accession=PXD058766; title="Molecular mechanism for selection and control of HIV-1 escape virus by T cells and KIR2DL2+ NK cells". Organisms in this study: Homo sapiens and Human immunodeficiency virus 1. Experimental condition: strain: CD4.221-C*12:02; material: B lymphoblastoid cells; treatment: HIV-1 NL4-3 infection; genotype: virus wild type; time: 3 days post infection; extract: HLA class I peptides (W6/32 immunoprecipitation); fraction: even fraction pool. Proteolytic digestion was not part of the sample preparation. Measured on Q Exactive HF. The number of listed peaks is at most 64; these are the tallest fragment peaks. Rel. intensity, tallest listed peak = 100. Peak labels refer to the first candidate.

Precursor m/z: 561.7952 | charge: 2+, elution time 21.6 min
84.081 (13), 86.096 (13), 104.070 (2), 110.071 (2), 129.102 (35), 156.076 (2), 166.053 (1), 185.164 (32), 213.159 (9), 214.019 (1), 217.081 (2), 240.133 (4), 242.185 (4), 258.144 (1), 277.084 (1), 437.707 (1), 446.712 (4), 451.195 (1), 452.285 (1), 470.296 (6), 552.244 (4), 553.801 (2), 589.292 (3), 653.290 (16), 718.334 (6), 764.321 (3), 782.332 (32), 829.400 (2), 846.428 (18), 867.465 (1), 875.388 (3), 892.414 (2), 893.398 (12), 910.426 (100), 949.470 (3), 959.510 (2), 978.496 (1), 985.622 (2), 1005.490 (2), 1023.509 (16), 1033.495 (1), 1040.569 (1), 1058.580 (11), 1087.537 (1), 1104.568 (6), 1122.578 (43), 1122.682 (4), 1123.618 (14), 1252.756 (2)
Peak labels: 166.053 -> y1+ +M(ox), 451.195 -> y3+ +RE, 552.244 -> y4+ +T, 653.290 -> y5+ +T, 782.332 -> y6+ +E, 910.426 -> y7+ +K, 1023.509 -> y8+ +I, 213.159 -> b2+ +VI, 470.296 -> b4+ +KE, 277.084 -> y2-H2O+, 589.292 -> y5-CH4SO+, 718.334 -> y6-CH4SO+, 764.321 -> y6-H2O+, 846.428 -> y7-CH4SO+, 892.414 -> y7-H2O+, 893.398 -> y7-NH3+, 446.712 -> y7-H2O++, 959.510 -> y8-CH4SO+, 1005.490 -> y8-H2O+, 452.285 -> b4-H2O+, 185.164 -> a2+, 1122.578 -> precursor+, 240.133 -> int KE-H2O, 242.185 -> int IK, 258.144 -> int KE, 84.081 -> imm(K-NH3), 86.096 -> imm(L/I)
Candidates, best first: {"VIKETTREM(ox)": "almost certain, 99%"}
Monoisotopic mass: 1121.5751 Da
Mass error: +0.7 ppm
Bonds covered: 7 of 8
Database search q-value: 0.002
Species: Homo sapiens